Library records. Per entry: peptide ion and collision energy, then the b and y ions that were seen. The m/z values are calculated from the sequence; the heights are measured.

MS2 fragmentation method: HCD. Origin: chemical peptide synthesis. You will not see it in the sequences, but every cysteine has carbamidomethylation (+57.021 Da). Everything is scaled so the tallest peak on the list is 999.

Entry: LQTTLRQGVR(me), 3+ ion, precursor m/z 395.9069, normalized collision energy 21
242.15 100 b2
371.74 10 y6^2
422.26 60 y7^2
472.79 999 y8^2
473.28 220 y4
536.81 340 y9^2

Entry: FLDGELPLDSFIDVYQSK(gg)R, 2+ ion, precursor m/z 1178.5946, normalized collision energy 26
175.12 70 y1
261.16 60 b2
376.19 70 b3
417.26 30 y2
433.21 30 b4
504.29 160 y3
562.25 519 b5
632.35 180 y4
675.33 599 b6
772.39 50 b7
795.41 360 y5
841.43 370 y13^2
885.47 80 b8
894.48 220 y6
897.97 310 y14^2
962.49 20 y15^2
991.00 140 y16^2
1000.50 130 b9
1009.51 410 y7
1048.52 90 y17^2
1087.53 80 b10
1122.59 220 y8
1234.60 80 b11
1269.66 150 y9
1347.68 80 b12
1356.69 280 y10
1462.71 40 b13
1471.72 180 y11
1561.78 50 b14
1584.80 60 y12
1681.85 999 y13
1794.94 60 y14

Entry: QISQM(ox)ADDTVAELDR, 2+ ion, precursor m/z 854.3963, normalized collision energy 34
175.12 999 y1
242.15 230 b2
290.15 180 y2
329.18 180 b3
403.23 539 y3
457.24 30 b4
532.27 330 y4
603.31 759 y5
702.38 350 y6
803.43 879 y7
918.45 689 y8
1033.48 619 y9
1104.52 869 y10
1251.55 130 y11
1379.61 20 y12
1466.64 130 y13

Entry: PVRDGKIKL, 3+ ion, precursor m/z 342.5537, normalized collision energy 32
132.10 400 y1
177.12 30 b3^2
197.13 80 b2
234.63 70 b4^2
260.20 519 y2
279.70 100 y5^2
327.19 280 b6^2
353.23 140 b3
373.28 110 y3
383.73 180 b7^2
415.27 40 y7^2
447.78 70 b8^2
464.80 370 y8^2
468.26 440 b4
525.28 120 b5
653.37 999 b6
766.46 110 b7

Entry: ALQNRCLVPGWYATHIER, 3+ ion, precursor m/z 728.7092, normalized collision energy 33
175.12 160 y1
185.13 70 b2
277.66 60 y4^2
304.16 70 y2
328.18 70 y5^2
363.70 40 y6^2
372.18 130 b6^2
417.25 110 y3
428.73 70 b7^2
445.23 100 y7^2
478.26 20 b8^2
538.27 80 y8^2
554.30 200 y4
566.78 50 y9^2
583.33 80 b5
615.31 470 y10^2
648.34 20 b11^2
655.35 320 y5
726.39 589 y6
743.36 220 b6
856.45 549 b7
889.45 599 y7
936.47 30 y15^2
955.51 999 b8
1000.50 70 y16^2
1075.53 140 y8
1109.59 200 b10
1132.55 290 y9
1229.61 949 y10
1295.67 60 b11
1328.67 10 y11

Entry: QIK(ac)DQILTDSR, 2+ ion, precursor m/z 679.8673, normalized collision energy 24
175.12 40 y1
242.15 240 b2
262.15 460 y2
377.18 250 y3
412.26 160 b3
478.23 729 y4
527.28 190 b4
559.30 360 y9^2
591.31 999 y5
615.84 90 y10^2
655.34 50 b5
704.39 400 y6
768.43 80 b6
832.45 310 y7
881.51 50 b7
947.48 779 y8
1097.58 30 b9
1117.58 649 y9
1230.67 20 y10